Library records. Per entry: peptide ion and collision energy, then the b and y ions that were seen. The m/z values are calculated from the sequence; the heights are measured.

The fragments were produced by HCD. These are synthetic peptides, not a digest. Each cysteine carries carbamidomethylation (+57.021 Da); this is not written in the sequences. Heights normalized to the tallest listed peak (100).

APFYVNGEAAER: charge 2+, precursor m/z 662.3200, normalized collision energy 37
169.097	67	b2
175.119	36	y1
304.162	4	y2
316.166	34	b3
375.199	6	y3
446.236	30	y4
479.229	12	b4
575.278	6	y5
578.297	2	b5
626.801	4	y11(2+)
632.300	38	y6
692.340	1	b6
746.343	100	y7
749.362	1	b7
845.411	98	y8
949.441	1	b9
1008.474	93	y9
1155.543	64	y10
1252.596	3	y11

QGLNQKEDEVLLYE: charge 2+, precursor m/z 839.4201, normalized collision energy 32
148.060	11	y1
186.087	5	b2
299.171	11	b3
311.124	100	y2
413.214	9	b4
424.208	8	y3
457.222	6	b8(2+)
521.744	28	b9(2+)
537.292	2	y4
541.273	12	b5
569.287	6	y9(2+)
571.278	38	b10(2+)
627.820	22	b11(2+)
669.368	4	b6
684.362	3	b12(2+)
798.410	4	b7
913.437	4	b8
1009.472	3	y8
1042.480	14	b9
1137.567	2	y9
1141.548	19	b10
1254.632	14	b11
1367.717	6	b12

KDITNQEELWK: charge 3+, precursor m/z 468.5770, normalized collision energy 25
147.113	37	y1
223.642	2	y3(2+)
229.634	4	b4(2+)
244.129	13	b2
286.656	16	b5(2+)
333.192	63	y2
350.685	11	b6(2+)
352.684	1	y5(2+)
357.213	63	b3
415.206	6	b7(2+)
416.714	10	y6(2+)
446.276	57	y3
458.261	42	b4
473.735	2	y7(2+)
479.727	3	b8(2+)
524.259	2	y8(2+)
572.304	27	b5
575.319	100	y4
629.309	1	b10(2+)
638.314	1	y10(2+)
700.362	22	b6
704.361	80	y5
829.405	5	b7
832.420	13	y6
946.463	1	y7
958.448	9	b8
1071.532	5	b9

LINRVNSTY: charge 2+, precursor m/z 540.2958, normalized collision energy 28
182.081	62	y1
227.175	22	b2
283.129	32	y2
355.719	4	b6(2+)
370.161	3	y3
399.235	4	b7(2+)
449.759	11	b8(2+)
483.754	5	y8(2+)
484.204	1	y4
497.319	11	b4
583.272	1	y5
596.388	13	b5
710.431	29	b6
739.373	6	y6
797.463	24	b7
853.416	100	y7
898.510	29	b8
966.500	14	y8

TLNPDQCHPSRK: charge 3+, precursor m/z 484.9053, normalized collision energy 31
147.113	10	y1
215.139	39	b2
329.182	8	b3
392.698	4	y6(2+)
456.727	15	y7(2+)
487.299	20	y4
514.241	15	y8(2+)
562.767	100	y9(2+)
619.788	95	y10(2+)
624.358	6	y5
784.388	9	y6
912.447	7	y7
1027.474	5	y8

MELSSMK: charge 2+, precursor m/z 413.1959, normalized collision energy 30
147.113	23	y1
261.090	42	b2
278.153	23	y2
283.154	1	y5(2+)
365.185	27	y3
374.174	4	b3
452.217	47	y4
548.238	1	b5
565.301	100	y5
694.344	86	y6

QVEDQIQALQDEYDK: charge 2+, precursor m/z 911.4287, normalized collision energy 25
147.113	4	y1
228.134	27	b2
262.140	16	y2
357.177	16	b3
425.203	17	y3
472.204	20	b4
554.246	14	y4
600.262	17	b5
669.273	28	y5
713.346	29	b6
733.344	3	y12(2+)
797.331	59	y6
797.865	7	y13(2+)
841.405	11	b7
847.399	3	y14(2+)
910.415	56	y7
912.442	21	b8
981.452	80	y8
1025.526	11	b9
1109.511	100	y9
1153.585	2	b10
1222.595	44	y10
1268.612	3	b11
1350.654	9	y11
1465.681	16	y12
1594.723	18	y13

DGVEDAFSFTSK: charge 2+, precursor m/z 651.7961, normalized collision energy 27
147.113	26	y1
173.056	12	b2
234.145	10	y2
272.124	42	b3
335.193	18	y3
401.167	11	b4
482.261	15	y4
569.293	34	y5
716.361	41	y6
787.398	45	y7
902.425	72	y8
1031.468	100	y9

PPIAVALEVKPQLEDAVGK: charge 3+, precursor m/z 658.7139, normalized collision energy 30
147.113	63	y1
195.113	11	b2
204.134	77	y2
303.203	14	y3
374.240	18	y4
379.234	29	b4
478.302	32	b5
478.756	85	y9(2+)
489.267	14	y5
542.803	21	y10(2+)
549.340	36	b6
592.338	25	y11(2+)
618.309	11	y6
662.424	28	b7
713.401	22	y13(2+)
731.393	25	y7
748.920	37	y14(2+)
791.466	66	b8
798.454	27	y15(2+)
800.951	26	b15(2+)
833.972	27	y16(2+)
836.469	14	b16(2+)
859.452	17	y8
886.004	14	b17(2+)
890.535	61	b9
939.041	29	y18(2+)
956.505	100	y9

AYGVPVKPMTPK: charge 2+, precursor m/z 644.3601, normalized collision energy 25
235.108	9	b2
244.166	12	y2
292.129	36	b3
391.198	18	b4
449.265	38	y8(2+)
527.310	11	y10(2+)
573.307	9	y5
608.842	5	y11(2+)
897.523	100	y8
1044.555	6	b10
1053.613	6	y10

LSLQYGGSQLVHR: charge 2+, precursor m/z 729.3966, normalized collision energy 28
175.119	36	y1
201.123	45	b2
312.178	37	y2
411.246	16	y3
442.266	18	b4
508.767	12	y9(2+)
524.330	7	y4
572.797	29	y10(2+)
605.329	13	b5
629.339	38	y11(2+)
662.351	9	b6
672.855	37	y12(2+)
719.372	6	b7
739.421	7	y6
796.442	25	y7
853.464	100	y8
1016.527	94	y9
1144.586	23	y10